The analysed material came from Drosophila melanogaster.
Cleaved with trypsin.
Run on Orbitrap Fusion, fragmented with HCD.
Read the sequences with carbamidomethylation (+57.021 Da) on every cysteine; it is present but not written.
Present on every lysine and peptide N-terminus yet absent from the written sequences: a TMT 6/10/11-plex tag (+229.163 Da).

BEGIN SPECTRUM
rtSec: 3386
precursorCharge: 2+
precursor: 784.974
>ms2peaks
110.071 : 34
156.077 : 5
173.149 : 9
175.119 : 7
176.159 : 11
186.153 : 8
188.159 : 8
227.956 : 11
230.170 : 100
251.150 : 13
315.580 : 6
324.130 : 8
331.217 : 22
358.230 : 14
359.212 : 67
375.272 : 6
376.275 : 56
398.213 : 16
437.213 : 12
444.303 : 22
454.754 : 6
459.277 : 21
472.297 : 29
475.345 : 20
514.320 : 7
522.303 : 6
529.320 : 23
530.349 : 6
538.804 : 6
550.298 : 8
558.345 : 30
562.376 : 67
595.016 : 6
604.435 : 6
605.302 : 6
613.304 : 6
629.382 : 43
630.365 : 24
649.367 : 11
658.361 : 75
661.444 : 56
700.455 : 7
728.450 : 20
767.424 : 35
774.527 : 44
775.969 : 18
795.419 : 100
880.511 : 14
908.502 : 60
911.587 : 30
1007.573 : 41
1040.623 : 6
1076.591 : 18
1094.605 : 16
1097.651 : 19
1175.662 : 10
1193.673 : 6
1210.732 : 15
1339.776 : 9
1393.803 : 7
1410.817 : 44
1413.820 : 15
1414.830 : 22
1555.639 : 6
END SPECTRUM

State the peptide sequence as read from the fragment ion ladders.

With m/z 784.974 and charge 2+, the precursor has a neutral mass of 1567.933 Da.

y fragments, read from the C-terminus, starting with one water and one proton (19.018):
y1 376.275: +357.257 = K(+229.16)
y2 475.345: +99.070 = V
y3 562.376: +87.031 = S
y4 661.444: +99.068 = V
y5 774.527: +113.083 = L/I
y6 911.587: +137.060 = H
y7 1040.623: +129.036 = E
y8 1097.651: +57.028 = G
y9 1210.732: +113.081 = L/I
Spacing between the final y ion and MH+: 358.21 = E with the terminal +229.16

From the N-terminus, the b series, with one proton (1.007) as its origin:
b1 359.212: +358.205 = E with the terminal +229.16
b2 472.297: +113.085 = L/I
b3 529.320: +57.023 = G
b4 658.361: +129.041 = E
b5 795.419: +137.058 = H
b6 908.502: +113.083 = L/I
b7 1007.573: +99.071 = V
b8 1094.605: +87.032 = S
b9 1193.673: +99.068 = V
MH+ less water exceeds the last b ion by 357.26, corresponding to K(+229.16)

Matched to EIGEHLVSVK, 1567.934 Da calc. Note that the steps do not separate L from I.

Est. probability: 0.99
Annotation:
- 376.275: y1 +K
- 475.345: y2 +V
- 562.376: y3 +S
- 661.444: y4 +V
- 774.527: y5 +L
- 911.587: y6 +H
- 1040.623: y7 +E
- 1097.651: y8 +G
- 1210.732: y9 +I
- 359.212: b1 +E
- 472.297: b2 +I
- 529.320: b3 +G
- 658.361: b4 +E
- 795.419: b5 +H
- 398.213: b5 2+
- 908.502: b6 +L
- 454.754: b6 2+
- 1007.573: b7 +V
- 1094.605: b8 +S
- 1193.673: b9 +V
- 1076.591: b8-H2O
- 538.804: b8-H2O 2+
- 1175.662: b9-H2O
- 331.217: a1
- 444.303: a2
- 630.365: a4
- 767.424: a5
- 880.511: a6
- 775.969: p-H2O 2+
- 251.150: internal HL
- 324.130: internal GEH
- 437.213: internal IGEH
- 110.071: imm H
- 230.170: whole tag